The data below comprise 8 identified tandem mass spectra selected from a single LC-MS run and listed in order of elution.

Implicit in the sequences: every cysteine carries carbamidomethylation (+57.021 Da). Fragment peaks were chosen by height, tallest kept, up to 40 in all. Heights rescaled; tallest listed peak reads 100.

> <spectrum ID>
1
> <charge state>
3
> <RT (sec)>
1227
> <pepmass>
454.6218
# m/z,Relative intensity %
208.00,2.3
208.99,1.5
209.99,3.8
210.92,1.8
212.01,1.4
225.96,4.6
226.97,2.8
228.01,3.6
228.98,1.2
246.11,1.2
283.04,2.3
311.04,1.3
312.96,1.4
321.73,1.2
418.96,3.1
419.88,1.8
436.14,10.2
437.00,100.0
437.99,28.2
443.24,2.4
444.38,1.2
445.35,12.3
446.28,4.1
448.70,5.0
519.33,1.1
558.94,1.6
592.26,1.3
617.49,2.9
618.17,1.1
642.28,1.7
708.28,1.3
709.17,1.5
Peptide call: KPVAPVKPVAEVK
How sure: 90%
Close rivals: none
Labelled peaks: prec-18^3+ = 448.70, b2 = 225.96, y2-18 = 228.01, y12^2+ = 617.49, b2-18 = 208.00

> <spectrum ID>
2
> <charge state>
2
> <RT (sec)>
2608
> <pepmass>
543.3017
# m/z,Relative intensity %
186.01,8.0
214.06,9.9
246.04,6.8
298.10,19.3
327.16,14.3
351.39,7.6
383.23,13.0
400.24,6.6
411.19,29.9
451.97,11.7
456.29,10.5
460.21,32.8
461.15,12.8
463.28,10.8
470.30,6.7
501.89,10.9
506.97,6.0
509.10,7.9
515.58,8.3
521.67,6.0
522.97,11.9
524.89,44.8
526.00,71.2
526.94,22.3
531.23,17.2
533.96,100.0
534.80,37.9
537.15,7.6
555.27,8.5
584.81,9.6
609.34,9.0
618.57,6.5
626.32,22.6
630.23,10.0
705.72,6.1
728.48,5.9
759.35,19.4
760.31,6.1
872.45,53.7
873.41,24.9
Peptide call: NVLEVAGEVR
How sure: 99%
Close rivals: none
Labelled peaks: prec-18^2+ = 533.96, y8 = 872.45, y4 = 460.21, y8 M+1 = 873.41, b6 = 626.32, y7 = 759.35, y5 = 531.23, b3 = 327.16, y4 M+1 = 461.15, b4 = 456.29, y6 = 630.23, b2 = 214.06, b6-17 = 609.34, b5 = 555.27, a2 = 186.01, b5-18 = 537.15, y7 M+1 = 760.31

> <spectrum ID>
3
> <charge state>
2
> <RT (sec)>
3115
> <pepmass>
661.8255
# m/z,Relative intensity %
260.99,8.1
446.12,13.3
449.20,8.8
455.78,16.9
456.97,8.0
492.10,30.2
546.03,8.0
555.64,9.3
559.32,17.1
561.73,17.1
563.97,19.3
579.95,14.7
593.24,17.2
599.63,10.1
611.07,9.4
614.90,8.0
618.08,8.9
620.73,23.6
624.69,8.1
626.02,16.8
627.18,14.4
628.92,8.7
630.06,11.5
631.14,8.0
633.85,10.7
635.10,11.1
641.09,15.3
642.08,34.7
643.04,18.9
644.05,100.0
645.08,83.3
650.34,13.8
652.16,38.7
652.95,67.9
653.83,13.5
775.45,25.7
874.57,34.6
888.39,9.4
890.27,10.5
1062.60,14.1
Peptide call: MEGMVTDLTVAR
How sure: 90%
Close rivals: none
Labelled peaks: prec-18^2+ = 652.95, y8 = 874.57, y7 = 775.45, y5 = 559.32, y10 = 1062.60, b4 = 449.20, b2 = 260.99

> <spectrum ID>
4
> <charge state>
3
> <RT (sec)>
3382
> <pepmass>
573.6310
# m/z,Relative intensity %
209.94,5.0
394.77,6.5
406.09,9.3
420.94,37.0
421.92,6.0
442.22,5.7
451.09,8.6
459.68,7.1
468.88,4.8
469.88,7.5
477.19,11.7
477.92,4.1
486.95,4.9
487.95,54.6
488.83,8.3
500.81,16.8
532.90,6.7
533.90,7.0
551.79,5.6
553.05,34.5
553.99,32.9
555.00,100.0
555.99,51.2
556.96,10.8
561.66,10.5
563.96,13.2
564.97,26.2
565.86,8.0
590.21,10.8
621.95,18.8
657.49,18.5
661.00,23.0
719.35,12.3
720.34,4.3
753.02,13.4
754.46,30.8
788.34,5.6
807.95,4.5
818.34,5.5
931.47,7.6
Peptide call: WHPGNPVLVEIACAR
How sure: 99%
Close rivals: none
Labelled peaks: b11^2+ = 621.95, b12^2+ = 657.49, b9^2+ = 500.81, y6 = 719.35, y4 = 477.19, y5 = 590.21, y3 = 406.09, b8^2+ = 451.09, y8 = 931.47, b7^2+ = 394.77, b8-18^2+ = 442.22, b7 = 788.34, y7 = 818.34, y6 M+1 = 720.34

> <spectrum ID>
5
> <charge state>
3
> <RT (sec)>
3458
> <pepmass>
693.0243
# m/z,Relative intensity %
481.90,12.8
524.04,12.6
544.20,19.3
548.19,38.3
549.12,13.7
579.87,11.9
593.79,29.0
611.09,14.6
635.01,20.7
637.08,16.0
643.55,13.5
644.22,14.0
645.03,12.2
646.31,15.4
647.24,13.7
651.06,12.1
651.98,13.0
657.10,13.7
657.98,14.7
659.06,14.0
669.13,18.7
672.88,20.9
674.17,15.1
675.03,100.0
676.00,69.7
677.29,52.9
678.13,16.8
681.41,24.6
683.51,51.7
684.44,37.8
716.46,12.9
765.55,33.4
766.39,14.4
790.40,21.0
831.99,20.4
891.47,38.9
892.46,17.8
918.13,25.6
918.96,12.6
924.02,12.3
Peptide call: LEQFKPSEQVTLEPFER
How sure: 90%
Close rivals: none
Labelled peaks: y5 = 677.29, y7 = 891.47, y4 = 548.19, b13^2+ = 765.55, b10^2+ = 593.79, y15^2+ = 918.13, y6 = 790.40, b9^2+ = 544.20, y7 M+1 = 892.46, y5 M+1 = 678.13, b5 = 646.31, b11^2+ = 644.22, y4 M+1 = 549.12, y12^2+ = 716.46

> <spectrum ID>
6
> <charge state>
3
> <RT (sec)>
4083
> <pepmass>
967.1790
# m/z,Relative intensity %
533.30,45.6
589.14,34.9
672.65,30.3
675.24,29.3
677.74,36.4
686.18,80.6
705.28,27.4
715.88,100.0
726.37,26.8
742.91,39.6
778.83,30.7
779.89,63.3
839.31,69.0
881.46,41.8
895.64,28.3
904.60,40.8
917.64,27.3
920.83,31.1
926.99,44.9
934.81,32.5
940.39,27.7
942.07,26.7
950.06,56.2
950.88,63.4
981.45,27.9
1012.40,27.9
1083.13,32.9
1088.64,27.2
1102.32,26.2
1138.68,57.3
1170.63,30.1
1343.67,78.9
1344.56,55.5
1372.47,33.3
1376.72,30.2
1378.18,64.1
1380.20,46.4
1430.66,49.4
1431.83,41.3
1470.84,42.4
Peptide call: AFIEKPNCIILAVSPANQDLATSDAIK
How sure: 90%
Close rivals: none
Labelled peaks: y14^2+ = 715.88, b6 or b12^2+ = 686.18, y13 = 1343.67, y13 M+1 = 1344.56, y14 = 1430.66, y5 = 533.30, y14 M+1 = 1431.83, b5 = 589.14, b14^2+ = 778.83, y13^2+ = 672.65, y7 = 705.28, b13-18^2+ = 726.37

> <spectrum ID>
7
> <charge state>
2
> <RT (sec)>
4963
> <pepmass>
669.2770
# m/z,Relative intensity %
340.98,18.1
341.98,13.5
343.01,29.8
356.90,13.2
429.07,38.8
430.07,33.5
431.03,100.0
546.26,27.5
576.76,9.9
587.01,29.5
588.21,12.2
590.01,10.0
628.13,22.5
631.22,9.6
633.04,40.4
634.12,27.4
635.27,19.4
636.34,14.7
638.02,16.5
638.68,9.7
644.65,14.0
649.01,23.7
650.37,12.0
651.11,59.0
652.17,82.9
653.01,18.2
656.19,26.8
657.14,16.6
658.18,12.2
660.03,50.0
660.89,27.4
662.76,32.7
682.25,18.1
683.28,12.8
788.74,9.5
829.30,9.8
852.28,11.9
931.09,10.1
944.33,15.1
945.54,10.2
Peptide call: DMFDFFDTSGR
How sure: 90%
Close rivals: none
Labelled peaks: prec-18^2+ = 660.03, y9^2+ = 546.26, b5 = 656.19, y6 = 682.25, y8 = 944.33, y7 = 829.30

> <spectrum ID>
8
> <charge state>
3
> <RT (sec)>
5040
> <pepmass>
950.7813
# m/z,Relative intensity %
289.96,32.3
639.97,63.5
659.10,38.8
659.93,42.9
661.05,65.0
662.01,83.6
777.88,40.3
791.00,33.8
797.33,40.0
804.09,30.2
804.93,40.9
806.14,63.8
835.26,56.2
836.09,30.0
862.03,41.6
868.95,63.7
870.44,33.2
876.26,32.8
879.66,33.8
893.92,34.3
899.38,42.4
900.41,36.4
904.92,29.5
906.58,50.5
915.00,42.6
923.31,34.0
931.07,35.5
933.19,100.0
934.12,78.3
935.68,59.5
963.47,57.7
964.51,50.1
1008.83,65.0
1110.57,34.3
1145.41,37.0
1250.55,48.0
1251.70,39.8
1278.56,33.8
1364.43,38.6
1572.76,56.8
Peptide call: VTMDDFVNGLHEITPAFGASTDDLER
How sure: 90%
Close rivals: none
Labelled peaks: b19^2+ = 1008.83, y12^2+ = 639.97, y9 = 963.47, b14 = 1572.76, y7 = 835.26, y8 = 906.58, y21^2+ = 1145.41, y10 = 1110.57, y12 = 1278.56, y7 M+1 = 836.09

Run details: The protease here was trypsin. The fragments were produced by CID. Fragment masses are of low resolution, good to about 0.5 m/z.